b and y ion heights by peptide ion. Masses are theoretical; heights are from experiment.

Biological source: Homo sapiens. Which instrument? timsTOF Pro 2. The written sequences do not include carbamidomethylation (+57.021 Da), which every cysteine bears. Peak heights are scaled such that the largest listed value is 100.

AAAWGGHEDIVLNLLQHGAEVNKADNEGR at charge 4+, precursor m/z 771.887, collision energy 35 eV
214.119	100	b3
395.196	44	y7^2
457.219	10	b5
475.226	21	y4
566.273	37	y10^2
590.253	46	y5
630.302	59	y12^2
661.290	67	y6
667.828	32	b13^2
698.832	29	y13^2
724.370	34	b14^2
819.403	9	y15^2
875.945	71	y16^2
903.428	18	y8
932.967	47	y17^2
1008.453	36	b10
1042.021	61	b20^2
1107.522	36	b11
1153.098	46	y21^2
1217.620	54	y22^2
1259.597	9	y12
1343.171	42	y25^2

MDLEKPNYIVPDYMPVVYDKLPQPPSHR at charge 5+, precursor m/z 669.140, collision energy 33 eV
297.161	78	y5^2
312.178	100	y2
399.210	41	y3
409.717	34	y7^2
489.201	12	b4
496.231	83	b8^2
496.263	20	y4
530.307	23	y9^2
552.773	57	b9^2
587.820	57	y10^2
593.315	28	y5
602.308	39	b10^2
617.296	55	b5
669.352	34	y11^2
718.886	45	y12^2
721.374	10	y6
816.946	9	y14^2
818.427	71	y7
931.511	10	y8
991.455	19	b8
1059.606	23	y9
1104.539	23	b9
1119.572	21	y19^2
1174.633	13	y10
1203.608	10	b10
1262.629	9	b21^2
1337.696	29	y11
1415.688	20	b12

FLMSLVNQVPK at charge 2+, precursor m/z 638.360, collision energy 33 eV
261.160	8	b2
479.232	10	b4
585.336	47	y5
592.316	31	b5
684.404	100	y6
797.488	55	y7
884.520	44	y8
1015.560	39	y9
1128.645	8	y10